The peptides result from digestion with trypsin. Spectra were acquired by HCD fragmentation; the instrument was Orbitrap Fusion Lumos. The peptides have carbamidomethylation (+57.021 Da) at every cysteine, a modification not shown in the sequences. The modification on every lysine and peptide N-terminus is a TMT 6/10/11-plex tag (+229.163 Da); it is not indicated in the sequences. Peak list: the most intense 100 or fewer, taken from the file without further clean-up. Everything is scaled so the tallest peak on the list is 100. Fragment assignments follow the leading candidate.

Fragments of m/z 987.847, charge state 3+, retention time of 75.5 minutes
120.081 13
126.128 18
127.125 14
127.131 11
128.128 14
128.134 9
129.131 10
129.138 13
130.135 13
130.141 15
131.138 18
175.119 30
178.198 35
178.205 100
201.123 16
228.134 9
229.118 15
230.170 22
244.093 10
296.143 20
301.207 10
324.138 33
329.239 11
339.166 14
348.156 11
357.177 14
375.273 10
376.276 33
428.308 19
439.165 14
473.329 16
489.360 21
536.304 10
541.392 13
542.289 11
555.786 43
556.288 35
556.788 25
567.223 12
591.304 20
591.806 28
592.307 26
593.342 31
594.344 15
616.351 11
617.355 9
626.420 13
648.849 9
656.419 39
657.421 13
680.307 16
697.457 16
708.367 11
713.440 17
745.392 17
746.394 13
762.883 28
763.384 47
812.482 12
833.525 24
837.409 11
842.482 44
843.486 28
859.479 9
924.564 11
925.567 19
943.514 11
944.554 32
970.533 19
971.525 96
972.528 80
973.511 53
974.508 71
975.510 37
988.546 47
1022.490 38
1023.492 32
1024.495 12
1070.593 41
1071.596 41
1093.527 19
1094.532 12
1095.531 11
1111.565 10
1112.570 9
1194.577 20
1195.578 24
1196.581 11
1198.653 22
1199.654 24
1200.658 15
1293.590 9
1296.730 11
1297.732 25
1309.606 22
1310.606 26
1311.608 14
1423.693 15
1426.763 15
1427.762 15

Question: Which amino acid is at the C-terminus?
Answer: Arginine, i.e. R.

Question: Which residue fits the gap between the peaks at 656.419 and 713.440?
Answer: Gap 57.021: glycine (G), residue mass 57.021.

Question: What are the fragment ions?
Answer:
175.12 → y1 +R
593.34 → y5
708.37 → y6 +D
837.41 → y7 +E
1022.49 → y9 +GQ
1093.53 → y10 +A
1194.58 → y11 +T
1309.61 → y12 +D
329.24 → b1 +V
428.31 → b2 +V
541.39 → b3 +L
656.42 → b4 +D
713.44 → b5 +G
842.48 → b6 +E
971.53 → b7 +E
1070.59 → b8 +V
1198.65 → b9 +Q
1426.76 → b11 +ID
339.17 → internal-EVQ-H2O
357.18 → internal-EVQ
230.17 → intact tag
126.13 → reporter ion
127.13 → reporter ion
127.13 → reporter ion
128.13 → reporter ion
128.13 → reporter ion
129.13 → reporter ion
129.14 → reporter ion
130.14 → reporter ion
130.14 → reporter ion
131.14 → reporter ion
594.34 → y5 iso1
657.42 → b4 iso1
843.49 → b6 iso1
972.53 → b7 iso1
1023.49 → y9 iso1
1024.50 → y9 iso2
1071.60 → b8 iso1
1094.53 → y10 iso1
1095.53 → y10 iso2
1195.58 → y11 iso1
1196.58 → y11 iso2
1199.65 → b9 iso1
1200.66 → b9 iso2
1310.61 → y12 iso1
1311.61 → y12 iso2
1427.76 → b11 iso1

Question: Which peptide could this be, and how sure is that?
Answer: VVLDGEEVQIDILDTAGQEDYAAIR (99%)

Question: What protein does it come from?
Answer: Ras-related protein Ral-A (Rala, P63321), residues 55 to 79; the same sequence is also encoded elsewhere (other genes: 1).